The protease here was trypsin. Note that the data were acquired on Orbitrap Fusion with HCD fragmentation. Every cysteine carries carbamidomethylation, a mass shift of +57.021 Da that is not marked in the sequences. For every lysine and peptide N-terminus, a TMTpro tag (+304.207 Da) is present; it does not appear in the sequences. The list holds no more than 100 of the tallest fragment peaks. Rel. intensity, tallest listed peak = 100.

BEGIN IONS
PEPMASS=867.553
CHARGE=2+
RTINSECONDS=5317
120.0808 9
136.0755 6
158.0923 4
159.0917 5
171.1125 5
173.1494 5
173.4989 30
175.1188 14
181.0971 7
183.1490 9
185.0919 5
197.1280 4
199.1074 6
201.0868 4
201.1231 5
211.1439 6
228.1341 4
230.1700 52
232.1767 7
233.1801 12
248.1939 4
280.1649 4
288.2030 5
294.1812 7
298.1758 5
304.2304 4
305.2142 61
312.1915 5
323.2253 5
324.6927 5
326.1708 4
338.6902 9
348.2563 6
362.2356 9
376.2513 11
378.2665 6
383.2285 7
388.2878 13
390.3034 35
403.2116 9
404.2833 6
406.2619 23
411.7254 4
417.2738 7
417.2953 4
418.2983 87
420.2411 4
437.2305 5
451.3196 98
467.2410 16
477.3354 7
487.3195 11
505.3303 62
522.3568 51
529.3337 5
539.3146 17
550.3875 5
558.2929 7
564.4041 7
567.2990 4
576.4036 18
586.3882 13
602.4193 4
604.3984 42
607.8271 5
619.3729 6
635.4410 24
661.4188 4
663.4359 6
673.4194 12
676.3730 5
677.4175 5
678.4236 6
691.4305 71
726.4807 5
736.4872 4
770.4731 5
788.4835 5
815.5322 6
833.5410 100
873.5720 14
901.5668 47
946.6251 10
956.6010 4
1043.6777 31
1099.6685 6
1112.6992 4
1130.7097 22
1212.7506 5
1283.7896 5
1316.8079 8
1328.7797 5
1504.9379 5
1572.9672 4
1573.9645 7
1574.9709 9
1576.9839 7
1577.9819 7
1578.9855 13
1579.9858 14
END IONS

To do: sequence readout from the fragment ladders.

Precursor m/z 867.553 at 2+ works out to 1733.091 Da neutral mass.

y-ion series, C-terminus onward, starting at 19.018 (water plus a proton):
y1 451.3196: +432.3018 = K(+304.21)
y2 522.3568: +71.0372 = A
y3 635.4410: +113.0842 = L/I
y4 736.4872: +101.0462 = T
y5 833.5410: +97.0538 = P
y6 946.6251: +113.0841 = L/I
y7 1043.6777: +97.0526 = P
y8 1130.7097: +87.0320 = S
y ion 1316.8079: +186.0982 = a gap, perhaps W, or S + V
Final y -> MH+: 417.29 = L/I with the terminal +304.21

b ladder from the N-terminus, baseline proton = 1.007:
b1 418.2983: +417.2910 = L/I with the terminal +304.21
b2 505.3303: +87.0320 = S
b3 604.3984: +99.0681 = V
b4 691.4305: +87.0321 = S
b5 788.4835: +97.0530 = P
b6 901.5668: +113.0833 = L/I
b8 1099.6685: +198.1017 = a gap, perhaps P + T
b9 1212.7506: +113.0821 = L/I
b10 1283.7896: +71.0390 = A
Delta (MH+ - H2O - last b): 432.30 = K(+304.21)

Spectrum assigned to LSVSPLPTLAK (calc. 1733.095 Da). Note that the steps do not separate L from I.

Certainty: 0.99
Ion assignments: 833.5410 -> y5; 451.3196 -> y1; 418.2983 -> b1; 691.4305 -> b4; 505.3303 -> b2; 305.2142 -> cleaved tag; 522.3568 -> y2; 901.5668 -> b6; 604.3984 -> b3; 390.3034 -> a1; 1043.6777 -> y7; 635.4410 -> y3; 1130.7097 -> y8; 576.4036 -> a3; 873.5720 -> a6; 586.3882 -> b3-H2O; 673.4194 -> b4-H2O; 487.3195 -> b2-H2O; 946.6251 -> y6; 183.1490 -> internal PL-CO; 1316.8079 -> y10; 383.2285 -> internal PTLA; 181.0971 -> internal PT-H2O; 294.1812 -> internal LPT-H2O; 417.2738 -> y5²⁺; 477.3354 -> a2; 199.1074 -> internal PT; 211.1439 -> internal PL; 663.4359 -> a4; 1099.6685 -> b8; 815.5322 -> y5-H2O; 171.1125 -> internal PT-CO; 1212.7506 -> b9; 1283.7896 -> b10; 788.4835 -> b5; 298.1758 -> internal SPL; 185.0919 -> internal SP; 770.4731 -> b5-H2O; 312.1915 -> internal LPT; 736.4872 -> y4; 280.1649 -> internal SPL-H2O; 1112.6992 -> y8-H2O